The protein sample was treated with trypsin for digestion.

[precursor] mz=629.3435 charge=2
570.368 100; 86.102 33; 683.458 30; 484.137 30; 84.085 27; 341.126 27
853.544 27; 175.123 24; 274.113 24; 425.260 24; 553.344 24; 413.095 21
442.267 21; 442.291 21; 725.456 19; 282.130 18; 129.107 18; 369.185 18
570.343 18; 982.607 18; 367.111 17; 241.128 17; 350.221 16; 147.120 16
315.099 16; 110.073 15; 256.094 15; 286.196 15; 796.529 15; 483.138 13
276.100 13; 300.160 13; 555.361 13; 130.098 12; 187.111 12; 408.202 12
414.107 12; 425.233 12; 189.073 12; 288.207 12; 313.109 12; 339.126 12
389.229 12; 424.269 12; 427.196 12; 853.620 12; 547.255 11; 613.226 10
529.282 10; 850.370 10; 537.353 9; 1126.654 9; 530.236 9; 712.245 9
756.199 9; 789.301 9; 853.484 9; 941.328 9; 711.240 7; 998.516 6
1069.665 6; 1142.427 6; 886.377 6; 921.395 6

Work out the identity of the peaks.
570.368 y5 | 683.458 y6 | 796.529 y7 | 853.544 y8 | 982.607 y9 | 1069.665 y10 | 1126.654 y11 | 189.073 b2 | 276.100 b3 | 286.196 y2-NH3 | 553.344 y5-NH3 | 424.269 internal-PGLR

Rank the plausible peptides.
MGSEGLIPGLRK
Estimated probability: 0.99

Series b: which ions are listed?
b2 and b3.

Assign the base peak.
m/z 570.368 is due to y5, that is, the last 5 residues (PGLRK), charge 1+.

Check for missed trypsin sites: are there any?
Total missed: 1 (after R11).